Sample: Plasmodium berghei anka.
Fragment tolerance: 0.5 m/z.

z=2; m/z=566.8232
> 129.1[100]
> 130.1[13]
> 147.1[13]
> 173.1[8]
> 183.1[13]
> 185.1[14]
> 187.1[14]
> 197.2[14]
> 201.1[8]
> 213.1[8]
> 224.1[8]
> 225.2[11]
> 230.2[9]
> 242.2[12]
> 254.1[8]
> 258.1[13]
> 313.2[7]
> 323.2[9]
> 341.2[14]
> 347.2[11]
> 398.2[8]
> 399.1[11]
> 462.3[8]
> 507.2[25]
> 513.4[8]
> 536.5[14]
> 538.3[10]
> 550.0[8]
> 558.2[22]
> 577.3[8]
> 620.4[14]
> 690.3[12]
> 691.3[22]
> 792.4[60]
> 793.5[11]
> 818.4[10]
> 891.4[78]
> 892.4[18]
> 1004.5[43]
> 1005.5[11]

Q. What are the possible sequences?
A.
- KLVTALC(+57.02)AEK	very high

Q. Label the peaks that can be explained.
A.
y1: 147.1
y3: 347.2
y4: 507.2
y5: 620.4
y6: 691.3
y7: 792.4
y8: 891.4
y9: 1004.5
b2: 242.2
b3: 341.2
b5: 513.4
y1-H2O: 129.1
y2-H2O: 258.1
b2-H2O: 224.1
b2-NH3: 225.2
b3-H2O: 323.2
a3: 313.2
y7 isotope: 793.5
y8 isotope: 892.4
y9 isotope: 1005.5

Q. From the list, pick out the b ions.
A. b2, b3 and b5.

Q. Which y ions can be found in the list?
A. y1, y3, y4, y5, y6, y7, y8 and y9.

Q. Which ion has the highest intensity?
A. m/z 129.1 = y1-H2O; the last residue (K), charge 1+ after loss of water.